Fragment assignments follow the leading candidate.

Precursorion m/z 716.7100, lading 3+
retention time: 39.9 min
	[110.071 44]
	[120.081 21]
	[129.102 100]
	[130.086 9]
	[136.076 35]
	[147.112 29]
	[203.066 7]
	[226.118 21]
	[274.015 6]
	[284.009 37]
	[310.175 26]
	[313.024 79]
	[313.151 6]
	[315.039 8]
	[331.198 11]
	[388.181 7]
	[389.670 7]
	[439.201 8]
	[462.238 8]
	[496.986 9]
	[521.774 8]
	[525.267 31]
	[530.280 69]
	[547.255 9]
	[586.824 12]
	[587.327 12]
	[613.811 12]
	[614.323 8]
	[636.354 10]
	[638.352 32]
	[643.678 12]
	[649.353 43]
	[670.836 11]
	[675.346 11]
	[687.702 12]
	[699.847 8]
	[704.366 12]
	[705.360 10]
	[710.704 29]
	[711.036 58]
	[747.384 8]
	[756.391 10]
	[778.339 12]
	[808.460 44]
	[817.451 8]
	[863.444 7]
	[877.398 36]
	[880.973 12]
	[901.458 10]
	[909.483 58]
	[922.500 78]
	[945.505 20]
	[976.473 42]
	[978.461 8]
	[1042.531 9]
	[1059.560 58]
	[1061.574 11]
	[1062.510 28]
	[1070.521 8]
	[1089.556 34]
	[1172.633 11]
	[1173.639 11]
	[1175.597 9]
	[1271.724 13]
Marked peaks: imm H at 110.071, imm F at 120.081, y1-H2O at 129.102, y1-NH3 at 130.086, imm Y at 136.076, y1 at 147.112, b2 at 203.066, y2 at 310.175, b3-H2O at 313.151, b4 at 388.181, b7^2 at 389.670, b8^2 at 439.201, y9-NH3^2 at 521.774, y4 at 525.267, y9^2 at 530.280, y10^2 at 586.824, y10^2 13C at 587.327, b11^2 at 613.811, y11^2 at 636.354, y5 at 638.352, y17^3 at 649.353, b12^2 at 670.836, precursor-H2O^3 at 710.704, precursor-NH3^3 at 711.036, b14-NH3^2 at 747.384, b7 at 778.339, y7 at 808.460, b8 at 877.398, y15^2 at 880.973, y16^2 at 909.483, y8 at 922.500, b9 at 976.473, y9-NH3 at 1042.531, y9 at 1059.560, b10 at 1089.556, y10 at 1172.633, y10 13C at 1173.639, y11 at 1271.724
Proposed peptide: SDKGNEFVVIHNGIITNYK
Assignment confidence: 0.99
Error: +3.3 ppm
Matched intensity: 73%
Cleavages seen: 13 of 18
From protein: Glutamine--fructose-6-phosphate aminotransferase [isomerizing] 2 (GFPT2, O94808)
Location: 109-127
Neutral mass: 2147.108 Da
Residues the ladder does not order: S1-D2, N5-F7, G13-I14, T16-N17

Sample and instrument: Taxon: Homo sapiens. Protease: trypsin. The method of fragmentation was HCD.